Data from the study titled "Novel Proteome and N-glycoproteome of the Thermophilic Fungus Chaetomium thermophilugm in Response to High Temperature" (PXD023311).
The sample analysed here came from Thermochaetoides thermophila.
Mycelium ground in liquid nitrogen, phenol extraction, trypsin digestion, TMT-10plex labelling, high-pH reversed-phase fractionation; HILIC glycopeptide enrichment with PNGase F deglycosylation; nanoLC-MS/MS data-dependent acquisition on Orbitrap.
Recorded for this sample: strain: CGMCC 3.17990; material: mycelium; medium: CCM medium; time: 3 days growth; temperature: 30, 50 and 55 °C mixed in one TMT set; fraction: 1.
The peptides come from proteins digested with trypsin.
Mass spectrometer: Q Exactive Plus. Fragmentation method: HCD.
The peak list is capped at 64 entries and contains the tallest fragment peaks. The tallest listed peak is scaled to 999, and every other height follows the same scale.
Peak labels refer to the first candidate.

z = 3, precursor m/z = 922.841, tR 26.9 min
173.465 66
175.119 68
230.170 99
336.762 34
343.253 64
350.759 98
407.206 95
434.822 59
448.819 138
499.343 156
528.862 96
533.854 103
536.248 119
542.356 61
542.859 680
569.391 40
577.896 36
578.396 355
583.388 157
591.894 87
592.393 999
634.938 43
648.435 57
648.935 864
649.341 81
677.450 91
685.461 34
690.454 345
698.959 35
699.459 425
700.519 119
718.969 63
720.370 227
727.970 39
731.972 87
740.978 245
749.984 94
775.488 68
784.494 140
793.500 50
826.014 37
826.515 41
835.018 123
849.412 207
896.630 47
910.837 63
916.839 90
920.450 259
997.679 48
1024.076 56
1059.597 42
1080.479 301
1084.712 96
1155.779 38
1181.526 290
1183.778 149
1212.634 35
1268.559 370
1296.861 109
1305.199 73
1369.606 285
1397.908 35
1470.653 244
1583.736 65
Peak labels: 175.119 = y1 +R; 407.206 = y3 +TM; 536.248 = y4 +E; 720.370 = y6 +AI; 849.412 = y7 +E; 920.450 = y8 +A; 1080.479 = y9 +C[Carbamidomethyl]; 1181.526 = y10 +T; 1268.559 = y11 +S; 1369.606 = y12 +T; 1470.653 = y13 +T; 1583.736 = y14 +L; 1212.634 = y20++; 343.253 = b1 +[TMT6plex]-L; 350.759 = b2++ +K[TMT6plex]; 896.630 = b4 +PV; 448.819 = b4++; 997.679 = b5 +T; 499.343 = b5++; 1084.712 = b6 +S; 542.859 = b6++; 1183.778 = b7 +V; 592.393 = b7++; 1296.861 = b8 +L; 648.935 = b8++; 1397.908 = b9 +T; 699.459 = b9++; 749.984 = b10++ +T; 793.500 = b11++ +S; 1024.076 = b15++; 1059.597 = b16++ +A; 533.854 = b6-H2O++; 583.388 = b7-H2O++; 690.454 = b9-H2O++; 740.978 = b10-H2O++; 784.494 = b11-H2O++; 835.018 = b12-H2O++; 1155.779 = a7; 916.839 = prec-H2O+++; 230.170 = intact tag
Likeliest peptide: [TMT6plex]-LK[TMT6plex]PVTSVLTTSTC[Carbamidomethyl]AEAIETMR
Confidence in the match: 99%
Mods: a TMT 6/10/11-plex tag on the N-terminus, a TMT 6/10/11-plex tag on K2 and carbamidomethylation on C13
Formula: C113[13C]8H210N28[15N]2O38S2
Calculated mass: 2765.5073 Da
Share of listed intensity explained: 82%
Cleavages seen: 18 of 20
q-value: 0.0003
Organism: Chaetomium thermophilum
Order not shown by the fragments: P3-V4, T19-M20